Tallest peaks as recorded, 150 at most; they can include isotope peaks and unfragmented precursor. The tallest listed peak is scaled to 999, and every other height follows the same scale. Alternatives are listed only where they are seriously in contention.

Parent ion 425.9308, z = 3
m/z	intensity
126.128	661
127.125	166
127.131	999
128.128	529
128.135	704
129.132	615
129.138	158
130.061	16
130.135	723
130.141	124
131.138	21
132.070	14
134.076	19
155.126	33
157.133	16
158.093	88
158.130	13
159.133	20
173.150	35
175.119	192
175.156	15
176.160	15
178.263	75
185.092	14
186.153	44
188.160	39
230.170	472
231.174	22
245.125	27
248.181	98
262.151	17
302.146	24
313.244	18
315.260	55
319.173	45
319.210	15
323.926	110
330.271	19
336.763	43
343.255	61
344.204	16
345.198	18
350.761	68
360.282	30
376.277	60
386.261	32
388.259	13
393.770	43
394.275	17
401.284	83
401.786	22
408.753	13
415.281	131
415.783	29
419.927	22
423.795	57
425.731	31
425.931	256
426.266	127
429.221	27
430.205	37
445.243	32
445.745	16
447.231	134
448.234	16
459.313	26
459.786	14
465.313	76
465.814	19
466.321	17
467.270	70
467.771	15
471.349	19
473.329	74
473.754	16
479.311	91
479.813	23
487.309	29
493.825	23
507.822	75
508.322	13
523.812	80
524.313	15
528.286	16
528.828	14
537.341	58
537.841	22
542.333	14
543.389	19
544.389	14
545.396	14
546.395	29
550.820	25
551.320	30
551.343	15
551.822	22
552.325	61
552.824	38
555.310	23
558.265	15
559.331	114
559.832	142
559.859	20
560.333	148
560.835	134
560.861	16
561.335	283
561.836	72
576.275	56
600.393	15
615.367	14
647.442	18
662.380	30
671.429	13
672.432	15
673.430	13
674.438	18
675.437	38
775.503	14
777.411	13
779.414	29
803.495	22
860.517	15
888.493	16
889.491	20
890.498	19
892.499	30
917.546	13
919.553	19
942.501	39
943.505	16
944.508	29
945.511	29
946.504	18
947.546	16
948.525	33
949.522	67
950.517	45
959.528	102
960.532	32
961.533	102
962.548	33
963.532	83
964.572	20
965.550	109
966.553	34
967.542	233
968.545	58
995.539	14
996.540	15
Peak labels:
y1: 175.119
y2: 262.151
y3: 319.173
y4: 447.231
y5: 576.275
y6++: 467.270
b1: 343.255
b2++: 350.761
b3++: 415.281
b4++: 479.311
b5++: 507.822
b6++: 551.343
y1-NH3: 158.093
y2-NH3: 245.125
y3-NH3: 302.146
y4-H2O: 429.221
y4-NH3: 430.205
y5-H2O: 558.265
b6-H2O++: 542.333
a1: 315.260
p-H2O+++: 419.927
p+++: 425.931
internal-K(tmt)EQ: 615.367
intact tag: 230.170
reporter ion: 126.128
reporter ion: 127.125
reporter ion: 127.131
reporter ion: 128.128
reporter ion: 128.135
reporter ion: 129.132
reporter ion: 129.138
reporter ion: 130.135
reporter ion: 130.141
reporter ion: 131.138
intact tag isotope: 231.174
b3++ isotope: 415.783
p+++ isotope: 426.266
y4 isotope: 448.234
y6++ isotope: 467.771
b4++ isotope: 479.813
b5++ isotope: 508.322
ID: (tmt)-LK(tmt)EQGSR [fair] or (tmt)-IK(tmt)EQGSR [speculative]
Leucine and isoleucine cannot be told apart here.

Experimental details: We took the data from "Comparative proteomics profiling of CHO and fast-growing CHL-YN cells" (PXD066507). Material from Cricetulus griseus was analysed. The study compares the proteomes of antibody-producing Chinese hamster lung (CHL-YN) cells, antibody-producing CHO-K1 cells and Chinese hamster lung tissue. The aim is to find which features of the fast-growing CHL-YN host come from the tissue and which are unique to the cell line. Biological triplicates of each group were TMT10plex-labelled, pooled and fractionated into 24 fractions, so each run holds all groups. The sample: tmt channels: CHO-K1-IgG cells, CHL-YN-IgG cells, lung tissue (triplicates); fraction: 12. The digestion used trypsin. Run on Orbitrap Fusion Lumos, fragmented with HCD.